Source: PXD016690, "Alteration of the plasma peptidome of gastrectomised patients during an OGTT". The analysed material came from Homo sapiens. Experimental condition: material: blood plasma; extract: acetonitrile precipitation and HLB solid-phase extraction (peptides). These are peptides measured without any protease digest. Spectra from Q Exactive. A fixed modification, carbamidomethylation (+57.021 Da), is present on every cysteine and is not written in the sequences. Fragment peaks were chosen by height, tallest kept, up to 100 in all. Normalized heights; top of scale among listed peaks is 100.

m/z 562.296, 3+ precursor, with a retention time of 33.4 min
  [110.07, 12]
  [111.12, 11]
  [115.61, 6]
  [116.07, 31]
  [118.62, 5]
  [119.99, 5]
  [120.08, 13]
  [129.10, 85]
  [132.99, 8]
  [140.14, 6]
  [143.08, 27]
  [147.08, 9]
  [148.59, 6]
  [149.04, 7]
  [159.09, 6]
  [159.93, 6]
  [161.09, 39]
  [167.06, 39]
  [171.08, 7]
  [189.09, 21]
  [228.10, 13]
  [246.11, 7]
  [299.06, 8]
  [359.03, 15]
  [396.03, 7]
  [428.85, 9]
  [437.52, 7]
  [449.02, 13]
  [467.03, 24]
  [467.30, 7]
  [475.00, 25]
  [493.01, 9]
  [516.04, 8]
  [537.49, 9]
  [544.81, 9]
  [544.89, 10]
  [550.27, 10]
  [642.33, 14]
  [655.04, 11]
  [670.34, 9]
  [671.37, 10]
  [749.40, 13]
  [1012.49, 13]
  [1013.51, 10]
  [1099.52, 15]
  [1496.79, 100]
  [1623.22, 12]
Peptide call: STGVIKSPSWQRPNQ
Reliability: 0.90
PTMs: none; Calculated monoisotopic mass: 1683.8693 Da; Intensity explained: 34%; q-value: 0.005; From protein: PDZ and LIM domain protein 5 (PDLIM5, Q96HC4); Organism: Homo sapiens; Neutral mass: 1683.866 Da
Labelled peaks: 147.08 is y1, 159.09 is imm(W), 161.09 is a2, 171.08 is b2-H2O, 189.09 is b2, 228.10 is b3-H2O, 246.11 is b3, 550.27 is y9++, 642.33 is y5, 1012.49 is y8, 1099.52 is y9, 1496.79 is y13